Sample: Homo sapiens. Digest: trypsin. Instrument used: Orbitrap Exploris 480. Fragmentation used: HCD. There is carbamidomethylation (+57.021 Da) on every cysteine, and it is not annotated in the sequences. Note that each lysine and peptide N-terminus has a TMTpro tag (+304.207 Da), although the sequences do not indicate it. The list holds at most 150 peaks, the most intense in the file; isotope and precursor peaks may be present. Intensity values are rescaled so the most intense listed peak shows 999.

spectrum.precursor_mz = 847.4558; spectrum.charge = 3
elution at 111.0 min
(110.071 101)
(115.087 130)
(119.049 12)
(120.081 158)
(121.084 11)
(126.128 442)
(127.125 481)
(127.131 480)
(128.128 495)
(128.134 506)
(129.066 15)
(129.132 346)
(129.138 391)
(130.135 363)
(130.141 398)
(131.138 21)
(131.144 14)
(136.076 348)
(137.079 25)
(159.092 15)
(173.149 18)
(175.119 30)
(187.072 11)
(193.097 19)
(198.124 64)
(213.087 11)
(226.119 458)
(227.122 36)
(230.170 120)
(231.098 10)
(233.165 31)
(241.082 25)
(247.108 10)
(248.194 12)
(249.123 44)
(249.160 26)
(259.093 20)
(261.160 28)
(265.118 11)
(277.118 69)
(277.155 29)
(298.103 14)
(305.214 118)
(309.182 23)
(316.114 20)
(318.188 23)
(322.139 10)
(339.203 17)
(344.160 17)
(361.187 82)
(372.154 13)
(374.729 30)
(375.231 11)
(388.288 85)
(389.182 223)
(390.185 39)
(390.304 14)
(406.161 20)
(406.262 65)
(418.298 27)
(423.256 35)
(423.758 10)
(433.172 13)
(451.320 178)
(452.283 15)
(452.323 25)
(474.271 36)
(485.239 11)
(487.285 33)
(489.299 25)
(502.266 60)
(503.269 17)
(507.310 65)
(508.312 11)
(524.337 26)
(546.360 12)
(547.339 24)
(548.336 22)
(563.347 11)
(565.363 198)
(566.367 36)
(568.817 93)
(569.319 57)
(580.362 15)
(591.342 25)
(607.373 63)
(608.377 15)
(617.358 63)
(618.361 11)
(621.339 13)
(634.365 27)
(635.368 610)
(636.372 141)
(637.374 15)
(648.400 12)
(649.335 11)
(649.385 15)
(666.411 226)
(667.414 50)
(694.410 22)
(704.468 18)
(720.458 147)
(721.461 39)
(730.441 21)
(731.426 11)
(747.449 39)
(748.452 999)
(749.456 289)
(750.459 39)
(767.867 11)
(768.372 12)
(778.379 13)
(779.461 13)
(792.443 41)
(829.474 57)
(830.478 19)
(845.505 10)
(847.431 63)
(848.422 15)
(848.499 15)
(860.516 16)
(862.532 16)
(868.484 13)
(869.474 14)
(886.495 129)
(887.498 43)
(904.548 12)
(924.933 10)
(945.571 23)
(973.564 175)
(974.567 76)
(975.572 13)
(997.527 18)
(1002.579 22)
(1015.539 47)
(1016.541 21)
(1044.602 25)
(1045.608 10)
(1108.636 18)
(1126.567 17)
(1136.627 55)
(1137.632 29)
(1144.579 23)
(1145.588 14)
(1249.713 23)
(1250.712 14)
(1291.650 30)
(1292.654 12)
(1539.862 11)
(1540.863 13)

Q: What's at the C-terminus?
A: Lysine (K)

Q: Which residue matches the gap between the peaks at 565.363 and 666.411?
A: Gap of 101.048 observed, consistent with residue mass 101.048 for threonine (T).

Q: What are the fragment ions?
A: y1 (451.32); y2 (565.36); y3 (666.41); y4 (829.47); y5 (886.50); y6 (1015.54); y7 (1144.58); y8 (1291.65); b1 (406.26); b2 (507.31); b3 (635.37); b4 (748.45); b5 (845.51); b6 (973.56); b7 (1136.63); b8 (1249.71); y3-H2O (648.40); y3-NH3 (649.39); y5-H2O (868.48); y5-NH3 (869.47); y6-H2O (997.53); y7-H2O (1126.57); b2-H2O (489.30); b3-H2O (617.36); b4-H2O (730.44); b4-NH3 (731.43); a3 (607.37); a4 (720.46); a6 (945.57); a7 (1108.64); int EG (187.07); int PQ-CO (198.12); int PQ (226.12); int EE-CO (231.10); int LF-CO (233.17); int EE-H2O (241.08); int YT-H2O (247.11); int FE-CO (249.12); int YL-CO (249.16); int EE (259.09); int LF (261.16); int YT (265.12); int FE (277.12); int YL (277.16); int EEG-H2O (298.10); int EEG (316.11); int GYT (322.14); int QIP (339.20); int PQY (389.18); int FEE (406.16); int IPQY (502.27); int PQYLF (649.34); int PQYLFE (778.38); Imm-F (120.08); Imm-Y (136.08); intact tag (305.21); reporter ion (126.13); reporter ion (127.13); reporter ion (127.13); reporter ion (128.13); reporter ion (128.13); reporter ion (129.13); reporter ion (129.14); reporter ion (130.14); reporter ion (130.14); reporter ion (131.14); reporter ion (131.14); Imm-F iso1 (121.08); Imm-Y iso1 (137.08); int PQ iso1 (227.12); int PQY iso1 (390.19); y1 iso1 (452.32); int IPQY iso1 (503.27); b2 iso1 (508.31); y2 iso1 (566.37); a3 iso1 (608.38); b3-H2O iso1 (618.36); b3 iso1 (636.37); b3 iso2 (637.37); y3 iso1 (667.41); a4 iso1 (721.46); b4 iso1 (749.46); b4 iso2 (750.46); y4 iso1 (830.48); y5 iso1 (887.50); b6 iso1 (974.57); b6 iso2 (975.57); y6 iso1 (1016.54); b7 iso1 (1137.63); y7 iso1 (1145.59); b8 iso1 (1250.71); y8 iso1 (1292.65)

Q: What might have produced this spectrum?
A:
- TTQIPQYLFEEGYTNK - 99%

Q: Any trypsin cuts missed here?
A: No missed sites.

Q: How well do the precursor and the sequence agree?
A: The computed m/z is 847.4558; the error is therefore 0.0 ppm.

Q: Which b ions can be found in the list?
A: b1, b2, b3, b4, b5, b6, b7 and b8.

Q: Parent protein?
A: Pre-mRNA-splicing factor ATP-dependent RNA helicase DHX16 (DHX16, O60231), residues 429 to 444.